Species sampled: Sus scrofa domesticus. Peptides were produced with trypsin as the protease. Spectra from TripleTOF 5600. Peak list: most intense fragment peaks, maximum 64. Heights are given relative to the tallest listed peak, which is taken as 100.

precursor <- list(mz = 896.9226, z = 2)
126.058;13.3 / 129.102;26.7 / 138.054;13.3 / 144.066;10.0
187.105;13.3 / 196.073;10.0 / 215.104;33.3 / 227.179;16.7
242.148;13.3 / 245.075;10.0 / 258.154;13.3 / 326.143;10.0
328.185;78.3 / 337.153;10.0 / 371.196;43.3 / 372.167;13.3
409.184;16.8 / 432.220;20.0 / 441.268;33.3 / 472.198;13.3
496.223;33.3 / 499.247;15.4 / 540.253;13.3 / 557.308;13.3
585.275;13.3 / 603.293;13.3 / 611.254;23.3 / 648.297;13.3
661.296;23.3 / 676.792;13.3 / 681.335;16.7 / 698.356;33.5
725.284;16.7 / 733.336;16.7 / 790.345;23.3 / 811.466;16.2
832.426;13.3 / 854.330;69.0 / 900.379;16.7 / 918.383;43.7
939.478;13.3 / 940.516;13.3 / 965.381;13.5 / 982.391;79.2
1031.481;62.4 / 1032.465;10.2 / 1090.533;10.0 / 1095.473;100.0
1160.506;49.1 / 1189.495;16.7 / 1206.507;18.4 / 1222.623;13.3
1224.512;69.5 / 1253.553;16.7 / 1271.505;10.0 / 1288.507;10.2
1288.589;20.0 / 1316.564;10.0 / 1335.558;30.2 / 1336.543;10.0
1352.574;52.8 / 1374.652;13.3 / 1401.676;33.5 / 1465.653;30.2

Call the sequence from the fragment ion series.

The uncharged mass of the precursor at m/z 896.9226 (2+) is 1791.831 Da.

The y ions, taken from the C-terminus, build up from water plus a proton (19.018):
y ion 409.184: +390.166 = a gap, not read here
y ion 496.223: +87.039 = S
y ion 611.254: +115.031 = D
y ion 725.284: +114.030 = N
y ion 854.330: +129.046 = E
y ion 982.391: +128.061 = Q
y ion 1095.473: +113.082 = L/I
y ion 1224.512: +129.039 = E
y ion 1352.574: +128.062 = Q
y ion 1465.653: +113.079 = L/I
Delta (MH+ - last y): 327.18 = a gap, not read here

b series (read from the N-terminus; start 1.007, a proton):
b2 215.104: +214.097 = possibly D + V
b3 328.185: +113.081 = L/I
b4 441.268: +113.083 = L/I
b ion 811.466: +370.198 = a gap, not read here

Putting the steps together: [gap 214.097]LLQELQENDS[gap 390.166]. This is not a full sequence. Read L as L or I.

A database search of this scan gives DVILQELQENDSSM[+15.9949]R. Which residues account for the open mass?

Gap 214.097 -> DV (214.095)
Gap 390.166 -> SM[+15.9949]R (390.169)
Total: 1791.831 Da calculated, 1791.831 Da from the precursor.

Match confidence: 99%
Peak labels: a2 (187.105); b2 (215.104); internal-LQ (242.148); y2-CH4SO (258.154); b3 (328.185); y3 (409.184); y4-CH4SO (432.220); b4 (441.268); y4 (496.223); internal-QELQ (499.247); y5 (611.254); y11 2+ (676.792); b6-NH3 (681.335); y6 (725.284); y12 2+ (733.336); b7 (811.466); y7 (854.330); y8-NH3 (965.381); y8 (982.391); y9-CH4SO (1031.481); y9 (1095.473); y10-H2O (1206.507); y10 (1224.512); y11-NH3 (1335.558); y11 (1352.574); y12 (1465.653)